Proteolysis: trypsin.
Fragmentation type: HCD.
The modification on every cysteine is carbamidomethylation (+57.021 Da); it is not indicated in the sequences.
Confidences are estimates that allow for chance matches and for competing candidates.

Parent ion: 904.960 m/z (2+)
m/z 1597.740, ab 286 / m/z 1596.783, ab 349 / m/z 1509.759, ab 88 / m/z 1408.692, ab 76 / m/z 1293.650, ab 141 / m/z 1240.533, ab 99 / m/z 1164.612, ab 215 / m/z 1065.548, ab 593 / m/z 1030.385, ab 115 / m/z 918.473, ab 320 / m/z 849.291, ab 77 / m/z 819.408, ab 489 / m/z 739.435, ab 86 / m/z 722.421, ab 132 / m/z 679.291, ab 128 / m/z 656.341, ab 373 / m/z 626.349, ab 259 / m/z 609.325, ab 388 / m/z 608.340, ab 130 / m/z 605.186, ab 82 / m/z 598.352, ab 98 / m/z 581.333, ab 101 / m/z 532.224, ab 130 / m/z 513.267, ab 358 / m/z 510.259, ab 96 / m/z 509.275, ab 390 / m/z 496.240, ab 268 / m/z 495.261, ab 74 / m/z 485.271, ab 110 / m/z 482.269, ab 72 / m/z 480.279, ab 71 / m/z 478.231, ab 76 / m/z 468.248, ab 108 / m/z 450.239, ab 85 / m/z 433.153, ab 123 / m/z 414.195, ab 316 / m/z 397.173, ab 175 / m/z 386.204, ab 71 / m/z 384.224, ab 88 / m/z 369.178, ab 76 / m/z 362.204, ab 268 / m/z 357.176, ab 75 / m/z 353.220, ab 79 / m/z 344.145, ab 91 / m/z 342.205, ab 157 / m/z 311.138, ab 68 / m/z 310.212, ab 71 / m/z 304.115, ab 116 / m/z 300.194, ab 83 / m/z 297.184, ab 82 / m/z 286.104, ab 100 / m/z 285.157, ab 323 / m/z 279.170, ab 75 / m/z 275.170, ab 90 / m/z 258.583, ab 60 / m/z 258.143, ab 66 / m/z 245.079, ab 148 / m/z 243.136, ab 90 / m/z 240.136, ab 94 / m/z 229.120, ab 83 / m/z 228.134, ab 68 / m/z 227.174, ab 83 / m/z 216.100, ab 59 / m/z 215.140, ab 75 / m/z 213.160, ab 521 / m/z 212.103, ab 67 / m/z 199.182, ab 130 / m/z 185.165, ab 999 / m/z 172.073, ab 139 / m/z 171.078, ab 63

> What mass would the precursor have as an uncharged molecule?
From (m/z − 1.00728) × 2 we get 1807.905 Da.

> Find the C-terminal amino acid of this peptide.
K = lysine.

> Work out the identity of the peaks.
275.170 -> y2 | 362.204 -> y3 | 509.275 -> y4 | 656.341 -> y5 | 819.408 -> y6 | 918.473 -> y7 | 1065.548 -> y8 | 1164.612 -> y9 | 1293.650 -> y10 | 1408.692 -> y11 | 1596.783 -> y13 | 213.160 -> b2 | 300.194 -> b3 | 258.143 -> y2-NH3 | 185.165 -> a2 | 216.100 -> int. SQ | 229.120 -> int. EV | 245.079 -> int. DE | 286.104 -> int. STD-H2O | 304.115 -> int. STD | 311.138 -> int. YF | 344.145 -> int. DEV

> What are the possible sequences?
IVSTDEVFVYFFSQK (confident, 99%)

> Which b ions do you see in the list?
b2 and b3.

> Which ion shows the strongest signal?
The peak at m/z 185.165 is assigned to a2, which represents the first 2 residues (IV), charge 1+, minus CO.

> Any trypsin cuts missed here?
Missed cleavages: none.